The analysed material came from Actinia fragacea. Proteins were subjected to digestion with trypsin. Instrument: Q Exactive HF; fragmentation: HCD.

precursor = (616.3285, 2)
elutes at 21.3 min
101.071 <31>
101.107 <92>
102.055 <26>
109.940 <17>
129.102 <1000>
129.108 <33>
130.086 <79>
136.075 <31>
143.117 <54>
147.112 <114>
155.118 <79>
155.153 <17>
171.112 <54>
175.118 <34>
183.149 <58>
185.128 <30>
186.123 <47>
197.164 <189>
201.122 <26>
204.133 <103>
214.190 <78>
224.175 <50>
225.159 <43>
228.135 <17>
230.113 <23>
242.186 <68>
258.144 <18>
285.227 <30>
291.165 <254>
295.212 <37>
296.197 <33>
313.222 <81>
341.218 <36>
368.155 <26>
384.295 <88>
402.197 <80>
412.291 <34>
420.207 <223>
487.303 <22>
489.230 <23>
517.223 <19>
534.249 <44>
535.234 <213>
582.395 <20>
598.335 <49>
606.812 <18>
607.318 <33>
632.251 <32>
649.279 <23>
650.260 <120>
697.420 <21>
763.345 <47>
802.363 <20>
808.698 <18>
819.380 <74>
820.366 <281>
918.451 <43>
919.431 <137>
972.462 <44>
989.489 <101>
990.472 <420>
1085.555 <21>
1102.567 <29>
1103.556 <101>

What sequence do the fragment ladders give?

The neutral mass is 1230.642 Da for the 2+ precursor at m/z 616.3285.

y series from the C-terminal end, starting value H2O + H+ (19.018):
y1 147.112: +128.094 = K
y2 204.133: +57.021 = G
y3 291.165: +87.032 = S
y4 420.207: +129.042 = E
y5 535.234: +115.027 = a mass that would fit D
y6 650.260: +115.026 = D
y7 763.345: +113.085 = L/I
y8 820.366: +57.021 = G
y9 919.431: +99.065 = V
y10 990.472: +71.041 = A
y11 1103.556: +113.084 = L/I
MH+ exceeds the last y ion by 128.09, corresponding to K

The b series goes from the N-terminus, and its starting value is a proton (1.007):
b2 242.186: +241.179 = a gap consistent with K + L/I
b3 313.222: +71.036 = A
b4 412.291: +99.069 = V
b6 582.395: +170.104 = a gap consistent with A + V, or G + L/I
b7 697.420: +115.025 = D

Partial sequence: KLAVGLD[gap 115.027]ESGK. Read L as L or I.

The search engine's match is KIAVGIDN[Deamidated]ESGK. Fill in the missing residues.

115.027 Da is N[Deamidated], whose residues add up to 115.027.
Its calculated mass is 1230.646 Da, and the precursor gives 1230.642.

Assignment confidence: high, 99%
Ions assigned:
a1: 101.11
imm(E): 102.06
y1-H2O: 129.10
y1-NH3: 130.09
int. AV-CO: 143.12
y1: 147.11
int. AV: 171.11
int. IA: 185.13
y2-H2O: 186.12
y2: 204.13
a2: 214.19
b2-H2O: 224.18
b2-NH3: 225.16
int. AVG: 228.14
b2: 242.19
a3: 285.23
y3: 291.17
b3-H2O: 295.21
b3-NH3: 296.20
b3: 313.22
int. IAVG: 341.22
a4: 384.30
y4-H2O: 402.20
b4: 412.29
y4: 420.21
y5-H2O: 517.22
y5: 535.23
b6: 582.40
p-H2O²⁺: 607.32
y6-H2O: 632.25
y6: 650.26
b7: 697.42
y7: 763.35
y8-H2O: 802.36
y8: 820.37
y9: 919.43
y10-H2O: 972.46
y10: 990.47
y11: 1103.56